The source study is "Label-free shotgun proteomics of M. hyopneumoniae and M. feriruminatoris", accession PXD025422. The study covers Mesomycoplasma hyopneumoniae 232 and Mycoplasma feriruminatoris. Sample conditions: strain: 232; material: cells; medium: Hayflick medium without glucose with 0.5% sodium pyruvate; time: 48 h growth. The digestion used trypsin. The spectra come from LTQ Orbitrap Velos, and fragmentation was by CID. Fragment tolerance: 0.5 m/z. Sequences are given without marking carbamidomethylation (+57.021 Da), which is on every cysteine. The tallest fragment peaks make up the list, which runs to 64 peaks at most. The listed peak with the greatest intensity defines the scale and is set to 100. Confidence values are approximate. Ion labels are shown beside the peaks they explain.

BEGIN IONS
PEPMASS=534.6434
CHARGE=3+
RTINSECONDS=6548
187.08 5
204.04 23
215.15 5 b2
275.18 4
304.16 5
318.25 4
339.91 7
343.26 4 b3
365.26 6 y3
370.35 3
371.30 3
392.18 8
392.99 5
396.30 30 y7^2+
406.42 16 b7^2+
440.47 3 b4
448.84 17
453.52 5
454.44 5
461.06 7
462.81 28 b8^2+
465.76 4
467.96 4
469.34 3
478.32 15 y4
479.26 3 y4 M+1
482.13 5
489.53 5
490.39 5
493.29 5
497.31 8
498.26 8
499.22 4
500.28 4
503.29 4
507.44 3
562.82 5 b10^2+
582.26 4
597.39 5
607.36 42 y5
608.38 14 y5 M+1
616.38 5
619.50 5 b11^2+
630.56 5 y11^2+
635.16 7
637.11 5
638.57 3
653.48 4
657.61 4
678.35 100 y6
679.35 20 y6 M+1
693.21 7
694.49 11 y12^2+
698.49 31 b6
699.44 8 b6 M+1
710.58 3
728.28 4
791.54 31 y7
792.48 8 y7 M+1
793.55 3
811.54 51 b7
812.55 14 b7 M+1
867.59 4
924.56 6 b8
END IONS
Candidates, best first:
- TLKPEEILAEIFAK: confident
Modifications: none | Monoisotopic mass: 1600.9076 Da | Bonds covered: 9 of 13 | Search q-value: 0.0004 | Protein match: Uncharacterized protein (mhp279, Q601C3) | Residues: 589-602 | Order not shown by the fragments: T1-L2, F12-K14